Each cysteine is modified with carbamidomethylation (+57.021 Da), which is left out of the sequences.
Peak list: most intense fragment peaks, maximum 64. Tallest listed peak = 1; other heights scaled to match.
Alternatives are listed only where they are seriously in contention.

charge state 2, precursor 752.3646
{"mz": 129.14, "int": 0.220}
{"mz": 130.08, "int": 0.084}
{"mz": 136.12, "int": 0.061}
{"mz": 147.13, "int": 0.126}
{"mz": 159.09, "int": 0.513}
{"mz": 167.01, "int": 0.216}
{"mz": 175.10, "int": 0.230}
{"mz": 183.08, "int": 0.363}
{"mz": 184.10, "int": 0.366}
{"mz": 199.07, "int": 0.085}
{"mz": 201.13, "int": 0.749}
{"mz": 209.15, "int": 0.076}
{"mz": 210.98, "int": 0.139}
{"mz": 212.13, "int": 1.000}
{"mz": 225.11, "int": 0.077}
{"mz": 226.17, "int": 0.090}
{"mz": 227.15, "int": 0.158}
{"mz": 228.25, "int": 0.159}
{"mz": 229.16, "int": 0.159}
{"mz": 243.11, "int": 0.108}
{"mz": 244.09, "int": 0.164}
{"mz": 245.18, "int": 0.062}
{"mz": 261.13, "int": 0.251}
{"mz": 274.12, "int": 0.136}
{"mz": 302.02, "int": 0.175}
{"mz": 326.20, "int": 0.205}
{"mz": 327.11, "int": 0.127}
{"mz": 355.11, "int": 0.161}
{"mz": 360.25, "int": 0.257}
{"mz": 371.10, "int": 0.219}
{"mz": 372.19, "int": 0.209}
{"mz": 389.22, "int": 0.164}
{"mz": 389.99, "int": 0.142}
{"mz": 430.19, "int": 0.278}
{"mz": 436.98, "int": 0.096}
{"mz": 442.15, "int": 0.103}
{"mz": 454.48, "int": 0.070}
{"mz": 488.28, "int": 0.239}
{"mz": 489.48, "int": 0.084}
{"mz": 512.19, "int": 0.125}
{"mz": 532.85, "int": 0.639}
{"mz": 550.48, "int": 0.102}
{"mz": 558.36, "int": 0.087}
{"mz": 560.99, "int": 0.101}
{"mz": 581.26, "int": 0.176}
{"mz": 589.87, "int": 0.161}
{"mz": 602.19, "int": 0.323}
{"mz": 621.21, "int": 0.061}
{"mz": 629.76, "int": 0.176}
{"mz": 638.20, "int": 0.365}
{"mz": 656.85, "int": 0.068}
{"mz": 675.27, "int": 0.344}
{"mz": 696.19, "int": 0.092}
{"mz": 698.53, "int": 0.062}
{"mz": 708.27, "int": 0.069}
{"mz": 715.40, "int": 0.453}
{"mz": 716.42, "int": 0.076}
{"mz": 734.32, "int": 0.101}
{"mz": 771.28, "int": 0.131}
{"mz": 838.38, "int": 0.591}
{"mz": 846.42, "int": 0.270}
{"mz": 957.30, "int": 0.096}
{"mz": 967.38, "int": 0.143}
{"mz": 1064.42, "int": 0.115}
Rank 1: LDPNPEYWEGKR [very strong]
Formula: C68H98N18O21; Bonds covered: 8 of 11; Neutral mass: 1502.715 Da; Stretches of unproven order: L1-D2, W8-E9, G10-K11
Labelled peaks:
201.13 a2
532.85 y8^2
838.38 y6
159.09 Imm-W
638.20 y10^2
675.27 y5
360.25 y3
175.10 y1
326.20 b3
589.87 y9^2
229.16 b2
967.38 y7
1064.42 y8
136.12 Imm-Y

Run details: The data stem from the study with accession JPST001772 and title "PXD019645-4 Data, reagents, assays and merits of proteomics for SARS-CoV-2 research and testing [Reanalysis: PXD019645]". enzyme=trypsin. The mass spectrometer used for acquisition was Orbitrap Fusion Lumos. Low-resolution MS/MS; allow 0.5 m/z on fragment masses.